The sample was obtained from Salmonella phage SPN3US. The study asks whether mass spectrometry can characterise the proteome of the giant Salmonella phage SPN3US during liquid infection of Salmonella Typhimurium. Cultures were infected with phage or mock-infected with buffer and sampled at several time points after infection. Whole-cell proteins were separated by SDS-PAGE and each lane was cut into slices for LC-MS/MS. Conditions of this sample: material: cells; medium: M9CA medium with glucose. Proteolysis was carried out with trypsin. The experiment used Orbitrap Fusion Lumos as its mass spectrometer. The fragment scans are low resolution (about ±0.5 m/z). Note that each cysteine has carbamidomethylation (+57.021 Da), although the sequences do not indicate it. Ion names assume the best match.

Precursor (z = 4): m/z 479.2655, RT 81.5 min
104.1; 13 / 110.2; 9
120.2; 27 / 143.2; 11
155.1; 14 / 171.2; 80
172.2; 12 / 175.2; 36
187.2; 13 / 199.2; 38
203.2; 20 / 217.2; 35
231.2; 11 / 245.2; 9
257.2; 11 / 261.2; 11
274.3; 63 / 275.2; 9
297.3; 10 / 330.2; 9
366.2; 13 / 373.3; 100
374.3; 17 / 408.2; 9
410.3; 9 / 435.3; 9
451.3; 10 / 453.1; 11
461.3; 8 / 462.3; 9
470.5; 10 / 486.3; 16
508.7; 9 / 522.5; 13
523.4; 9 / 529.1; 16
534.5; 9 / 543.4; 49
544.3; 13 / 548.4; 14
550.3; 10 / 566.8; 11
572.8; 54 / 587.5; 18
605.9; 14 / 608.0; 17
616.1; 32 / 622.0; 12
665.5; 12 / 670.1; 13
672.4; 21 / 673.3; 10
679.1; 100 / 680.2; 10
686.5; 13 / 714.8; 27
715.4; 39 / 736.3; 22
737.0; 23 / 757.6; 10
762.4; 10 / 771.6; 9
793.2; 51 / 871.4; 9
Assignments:
ion	m/z
imm(M)	104.1
imm(H)	110.2
imm(F)	120.2
a2	171.2
y1	175.2
y3(2+)	187.2
b2	199.2
y2-NH3	257.2
y2	274.3
b3	330.2
y3	373.3
y3+i	374.3
y7(2+)	410.3
y4	486.3
y5	543.4
y5+i	544.3
b9(2+)	548.4
y14(3+)	572.8
b10(2+)	622.0
y6	672.4
y6+i	673.3
y11(2+)	679.1
b11(2+)	686.5
y12(2+)	736.3
b13-H2O(2+)	762.4
b13(2+)	771.6
y13(2+)	793.2
Best candidate: VVMLDHRPFFEGLVVR
Confidence: 99%
Also possible: none found
PTMs: none | Molecular formula: C89H140N24O21S | Precursor error: -0.9 ppm | Explained intensity: 61% | Bond coverage: 11 of 15 | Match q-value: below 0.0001 | Protein match: Uncharacterized protein (SPN3US_0169, G5DER2) | Species: Salmonella phage | Order not shown by the fragments: H6-F9